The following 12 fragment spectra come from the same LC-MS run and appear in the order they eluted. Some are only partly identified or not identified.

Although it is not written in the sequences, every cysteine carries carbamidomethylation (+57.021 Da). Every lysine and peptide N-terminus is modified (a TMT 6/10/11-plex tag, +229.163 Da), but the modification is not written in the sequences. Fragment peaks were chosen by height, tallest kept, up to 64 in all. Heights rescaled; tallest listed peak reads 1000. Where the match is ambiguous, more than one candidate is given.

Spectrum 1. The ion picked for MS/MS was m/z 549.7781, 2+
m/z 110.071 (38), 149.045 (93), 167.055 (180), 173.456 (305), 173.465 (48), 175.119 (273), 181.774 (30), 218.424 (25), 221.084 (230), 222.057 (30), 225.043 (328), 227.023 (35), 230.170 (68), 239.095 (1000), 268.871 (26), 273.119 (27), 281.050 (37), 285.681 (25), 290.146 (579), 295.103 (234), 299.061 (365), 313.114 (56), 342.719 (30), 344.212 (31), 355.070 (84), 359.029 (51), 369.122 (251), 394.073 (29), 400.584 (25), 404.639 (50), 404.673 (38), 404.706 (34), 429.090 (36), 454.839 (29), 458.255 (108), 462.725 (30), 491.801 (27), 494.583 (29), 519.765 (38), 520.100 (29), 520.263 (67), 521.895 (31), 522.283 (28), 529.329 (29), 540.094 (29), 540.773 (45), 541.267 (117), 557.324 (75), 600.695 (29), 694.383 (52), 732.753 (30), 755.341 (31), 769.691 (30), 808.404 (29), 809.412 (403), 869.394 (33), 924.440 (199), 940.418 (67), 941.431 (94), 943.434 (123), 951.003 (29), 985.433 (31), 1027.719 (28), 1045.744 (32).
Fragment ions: none
First choice: no reliable match
Precursor neutral mass: 1097.542 Da

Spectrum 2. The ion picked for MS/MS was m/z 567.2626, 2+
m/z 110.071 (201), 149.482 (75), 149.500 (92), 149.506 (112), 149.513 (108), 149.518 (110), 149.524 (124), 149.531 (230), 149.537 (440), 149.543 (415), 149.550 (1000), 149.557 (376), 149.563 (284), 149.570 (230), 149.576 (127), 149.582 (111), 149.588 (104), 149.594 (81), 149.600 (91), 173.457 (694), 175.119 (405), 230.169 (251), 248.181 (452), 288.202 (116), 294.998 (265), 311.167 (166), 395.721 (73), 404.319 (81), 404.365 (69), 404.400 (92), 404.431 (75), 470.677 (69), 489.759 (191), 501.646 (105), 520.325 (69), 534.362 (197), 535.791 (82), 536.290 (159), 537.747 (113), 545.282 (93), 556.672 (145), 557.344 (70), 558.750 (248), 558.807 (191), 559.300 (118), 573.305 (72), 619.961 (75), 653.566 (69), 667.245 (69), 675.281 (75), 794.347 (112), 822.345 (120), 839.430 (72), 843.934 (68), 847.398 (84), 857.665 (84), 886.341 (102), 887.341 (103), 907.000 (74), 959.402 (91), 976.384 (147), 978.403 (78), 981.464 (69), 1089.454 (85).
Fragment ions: none
First choice: no peptide assigned
Precursor neutral mass: 1132.511 Da

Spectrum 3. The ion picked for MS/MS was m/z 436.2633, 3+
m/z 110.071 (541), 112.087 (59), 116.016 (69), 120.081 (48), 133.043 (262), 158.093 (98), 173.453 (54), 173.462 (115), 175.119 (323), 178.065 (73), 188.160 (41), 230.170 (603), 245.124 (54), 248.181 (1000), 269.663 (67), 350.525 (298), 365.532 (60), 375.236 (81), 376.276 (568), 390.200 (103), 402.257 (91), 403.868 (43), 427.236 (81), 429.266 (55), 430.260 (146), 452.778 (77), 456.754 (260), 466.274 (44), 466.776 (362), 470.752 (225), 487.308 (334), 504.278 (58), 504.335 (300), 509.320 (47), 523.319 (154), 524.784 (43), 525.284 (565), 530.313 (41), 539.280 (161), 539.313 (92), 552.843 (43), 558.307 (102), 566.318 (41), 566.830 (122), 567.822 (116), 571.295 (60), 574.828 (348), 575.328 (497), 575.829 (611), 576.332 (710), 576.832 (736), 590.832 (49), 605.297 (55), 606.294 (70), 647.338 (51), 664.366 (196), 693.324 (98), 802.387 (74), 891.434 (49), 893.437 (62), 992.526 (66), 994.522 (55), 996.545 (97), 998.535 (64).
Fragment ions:
ion	m/z
y1	175.12
y3	375.24
y4	504.28
b3++	402.26
b4++	466.78
b5++	523.32
b6++	566.83
y1-NH3	158.09
y2-NH3	245.12
parent-H2O+++	430.26
Imm-R-NH3	112.09
cleaved tag	230.17
First choice: SKEELSR, 0.45
Precursor neutral mass: 1305.768 Da

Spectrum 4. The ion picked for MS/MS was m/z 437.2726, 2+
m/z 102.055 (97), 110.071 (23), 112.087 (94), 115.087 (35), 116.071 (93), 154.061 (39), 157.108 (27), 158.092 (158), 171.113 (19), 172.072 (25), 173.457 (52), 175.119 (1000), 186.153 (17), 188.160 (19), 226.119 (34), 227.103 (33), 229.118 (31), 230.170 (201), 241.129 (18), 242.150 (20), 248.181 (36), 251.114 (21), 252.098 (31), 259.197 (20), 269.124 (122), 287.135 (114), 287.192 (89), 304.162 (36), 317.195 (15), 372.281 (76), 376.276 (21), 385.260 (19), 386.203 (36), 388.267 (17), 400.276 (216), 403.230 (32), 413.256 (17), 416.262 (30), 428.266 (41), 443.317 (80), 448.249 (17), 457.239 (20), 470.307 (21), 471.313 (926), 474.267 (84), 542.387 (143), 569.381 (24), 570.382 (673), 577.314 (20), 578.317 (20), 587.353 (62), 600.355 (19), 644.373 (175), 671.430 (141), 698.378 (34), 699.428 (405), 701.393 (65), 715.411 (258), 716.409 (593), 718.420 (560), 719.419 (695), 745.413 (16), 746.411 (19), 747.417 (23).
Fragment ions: none
First choice: no confident match
Precursor neutral mass: 872.531 Da

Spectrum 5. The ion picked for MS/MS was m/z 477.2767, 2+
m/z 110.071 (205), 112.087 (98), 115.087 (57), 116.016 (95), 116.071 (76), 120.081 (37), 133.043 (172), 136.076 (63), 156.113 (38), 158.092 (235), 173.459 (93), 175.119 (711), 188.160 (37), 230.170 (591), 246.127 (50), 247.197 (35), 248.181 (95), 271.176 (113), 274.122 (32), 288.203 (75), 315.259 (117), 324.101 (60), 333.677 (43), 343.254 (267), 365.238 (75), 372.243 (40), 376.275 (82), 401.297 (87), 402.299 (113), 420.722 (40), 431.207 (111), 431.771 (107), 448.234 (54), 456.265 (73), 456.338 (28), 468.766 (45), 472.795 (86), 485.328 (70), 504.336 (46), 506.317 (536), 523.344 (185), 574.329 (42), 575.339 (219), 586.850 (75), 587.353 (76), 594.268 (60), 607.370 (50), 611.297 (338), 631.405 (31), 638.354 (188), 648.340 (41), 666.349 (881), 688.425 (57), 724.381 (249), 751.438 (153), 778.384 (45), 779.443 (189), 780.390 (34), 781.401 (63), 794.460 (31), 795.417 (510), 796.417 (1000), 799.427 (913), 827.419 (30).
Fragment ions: none
First choice: no confident match
Precursor neutral mass: 952.539 Da

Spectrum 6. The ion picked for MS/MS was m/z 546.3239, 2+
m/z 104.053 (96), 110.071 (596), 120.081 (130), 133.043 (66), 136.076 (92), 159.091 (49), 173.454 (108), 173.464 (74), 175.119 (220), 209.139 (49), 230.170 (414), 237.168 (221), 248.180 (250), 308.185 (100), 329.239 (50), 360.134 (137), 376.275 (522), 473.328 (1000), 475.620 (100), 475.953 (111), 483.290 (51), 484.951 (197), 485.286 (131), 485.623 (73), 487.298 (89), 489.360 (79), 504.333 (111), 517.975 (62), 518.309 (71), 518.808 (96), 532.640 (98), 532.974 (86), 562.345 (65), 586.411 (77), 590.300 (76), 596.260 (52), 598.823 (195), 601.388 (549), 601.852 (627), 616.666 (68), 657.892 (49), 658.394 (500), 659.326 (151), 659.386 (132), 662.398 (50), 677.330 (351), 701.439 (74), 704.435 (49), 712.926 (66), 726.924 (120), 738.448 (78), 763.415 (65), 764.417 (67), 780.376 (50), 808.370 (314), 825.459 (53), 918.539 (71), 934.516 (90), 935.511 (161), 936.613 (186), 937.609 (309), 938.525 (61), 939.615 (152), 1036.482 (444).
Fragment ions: none
First choice: no reliable match
Precursor neutral mass: 1090.633 Da

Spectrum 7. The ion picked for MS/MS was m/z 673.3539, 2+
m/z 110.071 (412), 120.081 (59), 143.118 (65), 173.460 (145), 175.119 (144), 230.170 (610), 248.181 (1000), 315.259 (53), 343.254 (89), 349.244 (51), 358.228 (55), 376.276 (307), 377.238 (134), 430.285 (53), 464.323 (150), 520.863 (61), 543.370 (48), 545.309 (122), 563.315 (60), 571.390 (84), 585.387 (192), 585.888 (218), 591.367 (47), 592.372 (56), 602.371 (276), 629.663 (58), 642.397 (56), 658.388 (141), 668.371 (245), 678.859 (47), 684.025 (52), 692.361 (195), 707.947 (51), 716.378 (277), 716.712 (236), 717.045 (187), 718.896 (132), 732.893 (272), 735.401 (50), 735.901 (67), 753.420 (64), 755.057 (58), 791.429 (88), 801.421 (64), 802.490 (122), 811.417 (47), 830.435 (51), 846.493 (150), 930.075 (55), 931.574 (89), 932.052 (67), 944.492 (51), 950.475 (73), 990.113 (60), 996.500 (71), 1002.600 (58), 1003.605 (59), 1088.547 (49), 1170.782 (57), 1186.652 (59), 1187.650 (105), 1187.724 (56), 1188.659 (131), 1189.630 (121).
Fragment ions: none
First choice: not identified
Precursor neutral mass: 1344.693 Da

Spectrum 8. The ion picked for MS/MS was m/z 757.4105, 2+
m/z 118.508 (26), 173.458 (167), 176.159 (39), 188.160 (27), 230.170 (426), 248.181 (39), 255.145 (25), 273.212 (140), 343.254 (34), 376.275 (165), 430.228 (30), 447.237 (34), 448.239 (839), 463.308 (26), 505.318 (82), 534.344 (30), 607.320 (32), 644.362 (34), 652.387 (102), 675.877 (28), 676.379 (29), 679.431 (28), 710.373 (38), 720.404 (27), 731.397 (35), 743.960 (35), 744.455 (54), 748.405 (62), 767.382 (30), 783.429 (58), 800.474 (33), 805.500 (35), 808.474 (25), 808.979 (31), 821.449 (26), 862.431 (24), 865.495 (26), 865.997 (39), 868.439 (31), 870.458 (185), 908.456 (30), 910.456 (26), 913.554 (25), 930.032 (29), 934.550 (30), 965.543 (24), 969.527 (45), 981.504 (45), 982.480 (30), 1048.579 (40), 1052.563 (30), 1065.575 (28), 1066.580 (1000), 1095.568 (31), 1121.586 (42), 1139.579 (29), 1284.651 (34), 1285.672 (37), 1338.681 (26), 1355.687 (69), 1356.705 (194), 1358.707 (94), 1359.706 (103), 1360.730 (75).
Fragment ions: none
First choice: unidentified
Precursor neutral mass: 1512.806 Da
Several fragments fit a peptide of similar m/z: GFFEGTIASK, charge 2, m/z 757.94; its peaks: y1 376.28, y2 463.31, y3 534.34, b4 710.37, y6 805.50, b6 868.44, b8 1052.56

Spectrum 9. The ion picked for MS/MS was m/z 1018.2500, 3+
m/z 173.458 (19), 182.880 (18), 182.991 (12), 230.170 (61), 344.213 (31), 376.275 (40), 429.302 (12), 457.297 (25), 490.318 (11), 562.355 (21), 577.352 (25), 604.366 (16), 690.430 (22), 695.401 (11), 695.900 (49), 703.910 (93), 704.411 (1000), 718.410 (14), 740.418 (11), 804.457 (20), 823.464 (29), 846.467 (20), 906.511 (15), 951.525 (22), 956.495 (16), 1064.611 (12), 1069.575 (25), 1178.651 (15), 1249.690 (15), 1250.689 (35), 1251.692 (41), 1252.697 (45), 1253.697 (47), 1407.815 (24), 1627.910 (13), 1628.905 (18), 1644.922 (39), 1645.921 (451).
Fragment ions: none
First choice: none found
Precursor neutral mass: 3051.728 Da

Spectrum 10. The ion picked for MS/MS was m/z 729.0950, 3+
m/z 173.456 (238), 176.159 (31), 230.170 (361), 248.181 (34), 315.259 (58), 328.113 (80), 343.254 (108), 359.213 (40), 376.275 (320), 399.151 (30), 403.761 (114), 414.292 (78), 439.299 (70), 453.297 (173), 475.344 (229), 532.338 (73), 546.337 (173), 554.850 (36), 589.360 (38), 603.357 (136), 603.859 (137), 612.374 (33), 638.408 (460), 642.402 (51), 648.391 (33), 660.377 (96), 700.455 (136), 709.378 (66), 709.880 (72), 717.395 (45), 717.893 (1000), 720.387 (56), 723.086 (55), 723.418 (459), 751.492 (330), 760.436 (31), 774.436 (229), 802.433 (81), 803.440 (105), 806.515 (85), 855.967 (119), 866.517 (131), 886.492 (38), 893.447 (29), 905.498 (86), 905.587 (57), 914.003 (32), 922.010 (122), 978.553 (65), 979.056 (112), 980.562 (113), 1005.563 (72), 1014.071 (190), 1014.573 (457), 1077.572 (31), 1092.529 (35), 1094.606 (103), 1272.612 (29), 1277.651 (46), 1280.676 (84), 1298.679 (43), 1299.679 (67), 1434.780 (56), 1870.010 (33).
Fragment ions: none
First choice: no reliable match
Precursor neutral mass: 2184.263 Da

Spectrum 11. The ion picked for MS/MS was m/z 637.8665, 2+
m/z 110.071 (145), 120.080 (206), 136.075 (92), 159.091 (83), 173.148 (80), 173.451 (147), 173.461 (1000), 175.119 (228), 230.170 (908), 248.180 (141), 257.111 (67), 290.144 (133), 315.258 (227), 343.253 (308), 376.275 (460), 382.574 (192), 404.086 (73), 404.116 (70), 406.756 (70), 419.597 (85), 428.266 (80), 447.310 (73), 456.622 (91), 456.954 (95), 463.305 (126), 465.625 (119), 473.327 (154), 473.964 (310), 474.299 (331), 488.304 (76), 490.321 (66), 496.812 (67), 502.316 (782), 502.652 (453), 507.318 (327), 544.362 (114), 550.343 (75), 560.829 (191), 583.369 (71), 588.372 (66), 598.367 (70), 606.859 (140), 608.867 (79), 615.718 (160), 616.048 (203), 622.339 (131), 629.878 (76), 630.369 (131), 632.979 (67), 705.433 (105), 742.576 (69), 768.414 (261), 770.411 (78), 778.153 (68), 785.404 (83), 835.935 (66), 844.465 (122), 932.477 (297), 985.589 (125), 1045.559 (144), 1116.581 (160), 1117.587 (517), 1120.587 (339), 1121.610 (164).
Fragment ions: none
First choice: unassigned
Precursor neutral mass: 1273.718 Da

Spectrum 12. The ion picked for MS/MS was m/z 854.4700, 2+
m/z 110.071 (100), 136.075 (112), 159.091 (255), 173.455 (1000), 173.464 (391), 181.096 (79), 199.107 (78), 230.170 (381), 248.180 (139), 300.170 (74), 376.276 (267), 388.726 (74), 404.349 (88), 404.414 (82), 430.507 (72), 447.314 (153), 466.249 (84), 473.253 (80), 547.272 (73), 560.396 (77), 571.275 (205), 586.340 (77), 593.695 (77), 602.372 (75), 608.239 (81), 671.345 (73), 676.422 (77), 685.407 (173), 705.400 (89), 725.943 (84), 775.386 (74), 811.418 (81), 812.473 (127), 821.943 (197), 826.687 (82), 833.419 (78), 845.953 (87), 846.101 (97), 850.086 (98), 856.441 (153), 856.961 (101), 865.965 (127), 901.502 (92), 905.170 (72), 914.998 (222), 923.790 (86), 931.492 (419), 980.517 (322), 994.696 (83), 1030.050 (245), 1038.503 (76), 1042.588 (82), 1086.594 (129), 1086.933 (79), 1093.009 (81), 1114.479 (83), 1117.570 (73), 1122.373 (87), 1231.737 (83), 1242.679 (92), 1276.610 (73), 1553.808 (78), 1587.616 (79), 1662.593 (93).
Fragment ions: none
First choice: unknown
Precursor neutral mass: 1706.925 Da

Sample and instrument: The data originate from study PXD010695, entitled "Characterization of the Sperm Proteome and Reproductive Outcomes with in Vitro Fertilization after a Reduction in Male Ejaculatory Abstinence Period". The sample was taken from Homo sapiens. Recorded for this sample: material: sperm from semen; clinical group: normal. Proteolysis was carried out with trypsin. MS instrument: Orbitrap Fusion | fragmentation: HCD.